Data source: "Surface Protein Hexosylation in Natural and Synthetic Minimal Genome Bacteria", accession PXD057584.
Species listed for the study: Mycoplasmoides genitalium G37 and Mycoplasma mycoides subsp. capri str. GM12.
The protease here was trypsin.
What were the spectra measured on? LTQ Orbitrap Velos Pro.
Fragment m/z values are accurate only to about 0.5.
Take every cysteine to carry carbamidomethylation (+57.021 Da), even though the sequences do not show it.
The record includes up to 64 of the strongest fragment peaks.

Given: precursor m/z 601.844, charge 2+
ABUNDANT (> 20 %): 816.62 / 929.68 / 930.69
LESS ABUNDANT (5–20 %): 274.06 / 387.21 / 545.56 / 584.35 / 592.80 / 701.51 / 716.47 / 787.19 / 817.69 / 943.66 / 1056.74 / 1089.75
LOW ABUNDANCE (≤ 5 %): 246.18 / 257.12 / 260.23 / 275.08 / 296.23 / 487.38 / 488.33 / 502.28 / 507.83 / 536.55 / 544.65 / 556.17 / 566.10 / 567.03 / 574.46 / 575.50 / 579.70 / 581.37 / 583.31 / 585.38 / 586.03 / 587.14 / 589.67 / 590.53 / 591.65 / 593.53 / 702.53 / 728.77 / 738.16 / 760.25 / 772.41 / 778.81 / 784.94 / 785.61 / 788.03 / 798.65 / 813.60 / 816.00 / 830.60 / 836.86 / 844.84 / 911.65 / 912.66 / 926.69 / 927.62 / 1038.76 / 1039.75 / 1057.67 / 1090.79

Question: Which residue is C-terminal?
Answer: The residue is lysine (K).

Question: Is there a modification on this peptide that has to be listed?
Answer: No.

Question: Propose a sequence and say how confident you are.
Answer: ICLDTLNLIK
Conf.: confident

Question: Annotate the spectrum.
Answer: {"y2": 260.23, "y4": 487.38, "y6": 701.51, "y7": 816.62, "y8": 929.68, "y9": 1089.75, "y9++": 545.56, "b2": 274.06, "b3": 387.21, "b4": 502.28, "b6": 716.47, "b7": 830.60, "b8": 943.66, "b9": 1056.74, "y8-H2O": 911.65, "b9-NH3": 1039.75, "y6 M+1": 702.53, "y7 M+1": 817.69, "y8 M+1": 930.69, "b9 M+1": 1057.67, "y9 M+1": 1090.79}

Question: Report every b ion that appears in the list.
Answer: b2, b3, b4, b6, b7, b8 and b9.

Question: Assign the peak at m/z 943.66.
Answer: The signal at m/z 943.66 corresponds to b8, namely the first 8 residues (ICLDTLNL), charge 1+.

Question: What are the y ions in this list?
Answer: y2, y4, y6, y7, y8 and y9.